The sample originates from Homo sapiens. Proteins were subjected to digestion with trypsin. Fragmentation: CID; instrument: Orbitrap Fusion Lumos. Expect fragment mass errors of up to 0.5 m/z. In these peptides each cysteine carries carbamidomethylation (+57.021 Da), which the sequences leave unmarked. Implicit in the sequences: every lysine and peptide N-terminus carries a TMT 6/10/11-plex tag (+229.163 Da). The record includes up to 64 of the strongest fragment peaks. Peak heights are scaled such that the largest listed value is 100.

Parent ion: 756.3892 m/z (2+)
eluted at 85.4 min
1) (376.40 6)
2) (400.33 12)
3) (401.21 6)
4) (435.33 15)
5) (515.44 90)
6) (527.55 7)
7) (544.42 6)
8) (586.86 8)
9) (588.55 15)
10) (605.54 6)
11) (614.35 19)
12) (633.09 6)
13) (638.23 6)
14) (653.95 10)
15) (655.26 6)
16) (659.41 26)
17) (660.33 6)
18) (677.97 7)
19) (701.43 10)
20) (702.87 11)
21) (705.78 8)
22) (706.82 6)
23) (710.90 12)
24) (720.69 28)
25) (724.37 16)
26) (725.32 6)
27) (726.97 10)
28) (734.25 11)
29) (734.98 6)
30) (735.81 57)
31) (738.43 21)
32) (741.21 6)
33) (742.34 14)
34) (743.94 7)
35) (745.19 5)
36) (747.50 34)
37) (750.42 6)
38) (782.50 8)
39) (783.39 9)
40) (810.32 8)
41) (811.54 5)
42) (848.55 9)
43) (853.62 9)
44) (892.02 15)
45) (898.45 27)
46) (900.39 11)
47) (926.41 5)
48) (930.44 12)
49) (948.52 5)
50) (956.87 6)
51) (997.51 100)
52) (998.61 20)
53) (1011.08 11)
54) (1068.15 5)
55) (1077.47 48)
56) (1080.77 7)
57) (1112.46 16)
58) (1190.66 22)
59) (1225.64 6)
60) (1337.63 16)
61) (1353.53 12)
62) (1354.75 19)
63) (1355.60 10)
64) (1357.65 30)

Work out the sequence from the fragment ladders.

Neutral mass 1510.764 Da (precursor m/z 756.3892, 2+).

With water plus a proton (19.018) as the starting point, the y ladder from the C-terminus reads:
y ion 435.33: +416.31 = a gap, left open
y ion 724.37: +289.04 = maybe C(+57.02) + E; order not shown
y ion 898.45: +174.08 = perhaps S + S
y ion 997.51: +99.06 = V
y ion 1112.46: +114.95 = D
y ion 1225.64: +113.18 = L/I
Remainder from the last y ion to MH+: 286.13 = G with the terminal +229.16

b series, N-terminal end first, starting from the mass of a proton (1.007):
b2 400.33: +399.32 = maybe A + V, or G + L/I, after taking off the terminal +229.16; order not shown
b3 515.44: +115.11 = D
b4 614.35: +98.91 = V
b5 701.43: +87.08 = S
b7 948.52: +247.09 = maybe C(+57.02) + S; order not shown
b8 1077.47: +128.95 = E
b9 1190.66: +113.19 = L/I
b10 1337.63: +146.97 = F
From the last b ion up to MH+ less water: 156.13 = R

Joining the ladders at b 701.43 and y 724.37: 86.98 = S
Joining the ladders at b 948.52 and y 724.37: 160.11 = C(+57.02)

We match the spectrum to GLDVSSCEIFR, calculated mass 1510.765 Da. The masses do not tell L from I, so that choice is not read from the ladders.

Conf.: 99%
Peaks accounted for: b2 (400.33) | y3 (435.33) | b3 (515.44) | b4 (614.35) | b5 (701.43) | y5 (724.37) | y5 M+1 (725.32) | p-H2O^2 (747.50) | y7 (898.45) | b7-H2O (930.44) | b7 (948.52) | y8 (997.51) | y8 M+1 (998.61) | b8 (1077.47) | y9 (1112.46) | b9 (1190.66) | y10 (1225.64) | b10 (1337.63)